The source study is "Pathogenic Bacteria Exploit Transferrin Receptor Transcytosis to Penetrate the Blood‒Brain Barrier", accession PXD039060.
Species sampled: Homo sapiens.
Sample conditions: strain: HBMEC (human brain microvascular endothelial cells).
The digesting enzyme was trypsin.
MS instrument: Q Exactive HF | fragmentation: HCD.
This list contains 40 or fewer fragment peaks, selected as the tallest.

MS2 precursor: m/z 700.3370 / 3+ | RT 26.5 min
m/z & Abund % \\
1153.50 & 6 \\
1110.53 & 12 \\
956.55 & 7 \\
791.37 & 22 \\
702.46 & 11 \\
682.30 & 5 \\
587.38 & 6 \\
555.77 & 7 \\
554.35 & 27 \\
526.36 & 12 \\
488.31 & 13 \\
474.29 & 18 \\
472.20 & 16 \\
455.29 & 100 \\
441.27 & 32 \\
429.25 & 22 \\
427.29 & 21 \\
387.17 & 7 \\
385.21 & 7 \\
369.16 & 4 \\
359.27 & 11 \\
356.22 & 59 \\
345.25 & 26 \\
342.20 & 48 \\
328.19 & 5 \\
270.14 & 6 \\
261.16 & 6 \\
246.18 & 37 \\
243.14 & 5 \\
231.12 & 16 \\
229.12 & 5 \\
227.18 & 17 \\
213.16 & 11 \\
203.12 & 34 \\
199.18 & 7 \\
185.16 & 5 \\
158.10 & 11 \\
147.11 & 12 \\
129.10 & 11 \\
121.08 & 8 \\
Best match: MVSSLPSTADPSHQTMPANK
Estimated confidence: 90%
PTMs: none
Molecular formula: C87H143N25O31S2
Calculated mass: 2097.9823 Da
Intensity explained: 21%
Backbone bonds with an ion: 6 of 19
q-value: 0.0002
Species: Homo sapiens
Interpreted peaks: 203.12 a(2), 429.25 y(4), 791.37 y(15)^2, 231.12 b(2), 147.11 y(1), 1110.53 y(10), 129.10 y(1)-H2O, 555.77 y(10)^2, 387.17 b(4)-H2O, 261.16 y(2)